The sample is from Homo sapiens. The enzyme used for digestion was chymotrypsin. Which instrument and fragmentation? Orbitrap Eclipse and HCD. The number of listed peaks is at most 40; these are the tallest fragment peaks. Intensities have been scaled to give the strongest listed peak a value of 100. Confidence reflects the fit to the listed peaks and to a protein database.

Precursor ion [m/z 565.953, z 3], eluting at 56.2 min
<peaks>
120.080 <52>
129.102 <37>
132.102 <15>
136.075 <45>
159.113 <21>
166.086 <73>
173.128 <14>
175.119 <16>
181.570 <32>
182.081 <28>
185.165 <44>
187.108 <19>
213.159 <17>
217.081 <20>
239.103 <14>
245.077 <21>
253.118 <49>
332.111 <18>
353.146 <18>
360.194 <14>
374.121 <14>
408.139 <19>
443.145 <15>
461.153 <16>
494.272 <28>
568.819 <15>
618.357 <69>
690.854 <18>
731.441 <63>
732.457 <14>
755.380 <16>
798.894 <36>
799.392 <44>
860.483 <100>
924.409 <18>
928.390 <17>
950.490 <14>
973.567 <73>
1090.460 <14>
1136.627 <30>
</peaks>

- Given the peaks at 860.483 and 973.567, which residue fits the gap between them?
  The residue matching the gap of 113.084 is leucine or isoleucine (L/I), residue mass 113.084.

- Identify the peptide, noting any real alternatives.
  VSEDEYLEISDIKR
Confidence in the match: 99%

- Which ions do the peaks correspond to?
  immonium Y 136.075; a2 159.113; y1 175.119; b2 187.108; internal SE 217.081; internal ED 245.077; internal SED 332.111; internal EDE 374.121; internal DEY 408.139; internal SEDE 461.153; y9²⁺ 568.819; y5 618.357; y11²⁺ 690.854; y6 731.441; y12²⁺ 755.380; y13²⁺ 798.894; y13²⁺+i 799.392; y7 860.483; y8 973.567; y9 1136.627

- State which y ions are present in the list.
  y1, y5, y6, y7, y8, y9, y11, y12 and y13.